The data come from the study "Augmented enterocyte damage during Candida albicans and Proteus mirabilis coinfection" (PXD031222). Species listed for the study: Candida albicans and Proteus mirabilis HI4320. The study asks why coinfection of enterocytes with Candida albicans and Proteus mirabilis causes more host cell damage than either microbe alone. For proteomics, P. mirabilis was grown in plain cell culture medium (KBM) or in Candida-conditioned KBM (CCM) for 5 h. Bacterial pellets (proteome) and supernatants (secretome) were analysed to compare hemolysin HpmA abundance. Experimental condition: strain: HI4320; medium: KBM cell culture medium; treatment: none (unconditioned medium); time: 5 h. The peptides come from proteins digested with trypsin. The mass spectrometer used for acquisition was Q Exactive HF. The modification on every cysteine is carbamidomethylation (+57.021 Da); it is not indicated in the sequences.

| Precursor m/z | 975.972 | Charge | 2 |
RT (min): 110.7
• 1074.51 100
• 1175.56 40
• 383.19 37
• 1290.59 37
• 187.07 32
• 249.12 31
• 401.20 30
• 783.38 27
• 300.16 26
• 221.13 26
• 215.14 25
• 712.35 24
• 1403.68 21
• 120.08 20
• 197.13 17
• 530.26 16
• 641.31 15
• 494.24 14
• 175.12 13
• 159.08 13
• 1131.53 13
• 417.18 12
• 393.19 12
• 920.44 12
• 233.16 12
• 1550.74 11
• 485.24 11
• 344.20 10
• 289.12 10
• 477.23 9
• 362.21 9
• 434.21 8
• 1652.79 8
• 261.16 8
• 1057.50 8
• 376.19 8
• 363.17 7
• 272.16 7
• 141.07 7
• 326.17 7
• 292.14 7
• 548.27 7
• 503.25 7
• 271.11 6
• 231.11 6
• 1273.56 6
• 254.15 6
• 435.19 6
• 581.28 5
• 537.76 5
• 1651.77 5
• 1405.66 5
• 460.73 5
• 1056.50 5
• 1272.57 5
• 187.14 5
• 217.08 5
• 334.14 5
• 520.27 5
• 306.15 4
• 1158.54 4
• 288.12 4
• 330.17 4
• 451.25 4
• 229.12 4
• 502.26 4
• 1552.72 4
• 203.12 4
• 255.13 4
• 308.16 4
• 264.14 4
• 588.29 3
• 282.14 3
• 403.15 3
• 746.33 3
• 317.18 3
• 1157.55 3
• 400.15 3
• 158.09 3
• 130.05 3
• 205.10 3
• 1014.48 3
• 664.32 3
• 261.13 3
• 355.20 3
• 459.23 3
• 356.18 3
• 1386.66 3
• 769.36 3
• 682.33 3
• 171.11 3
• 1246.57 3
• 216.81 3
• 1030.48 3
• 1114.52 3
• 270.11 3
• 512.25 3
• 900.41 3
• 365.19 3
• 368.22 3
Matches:
1. GEITFLDTPGHAAFTSMR (0.99)
Calculated monoisotopic mass: 1949.9305 Da | Bond coverage: 14 of 17 | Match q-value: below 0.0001 | Protein's organism: Proteus mirabilis | Neutral mass: 1949.929 Da | Residues the ladder does not order: G1-E2, P9-G10, S16-M17
Labelled peaks: 120.08 is imm(F), 158.09 is y1-NH3, 159.08 is a2, 175.12 is y1, 187.07 is b2, 187.14 is IT-CO internal, 197.13 is IT-H2O internal, 215.14 is IT internal, 217.08 is DT internal, 221.13 is TF-CO internal, 229.12 is LD internal, 231.11 is TF-H2O internal, 233.16 is FL-CO internal, 249.12 is TF internal, 261.16 is FL internal, 272.16 is a3, 282.14 is b3-H2O, 292.14 is PGH internal, 300.16 is b3, 330.17 is LDT internal, 344.20 is ITF-H2O internal, 362.21 is ITF internal, 383.19 is b4-H2O, 393.19 is y3, 401.20 is b4, 477.23 is TFLD internal, 494.24 is y4, 520.27 is a5, 530.26 is b5-H2O, 537.76 is y10²⁺, 548.27 is b5, 581.28 is PGHAAF internal, 588.29 is y11²⁺, 641.31 is y5, 712.35 is y6, 783.38 is y7, 920.44 is y8, 1056.50 is y10-H2O, 1057.50 is y10-NH3, 1074.51 is y10, 1157.55 is y11-H2O, 1158.54 is y11-NH3, 1175.56 is y11, 1272.57 is y12-H2O, 1273.56 is y12-NH3, 1290.59 is y12, 1386.66 is y13-NH3, 1403.68 is y13, 1550.74 is y14, 1651.77 is y15, 1652.79 is y15 M+1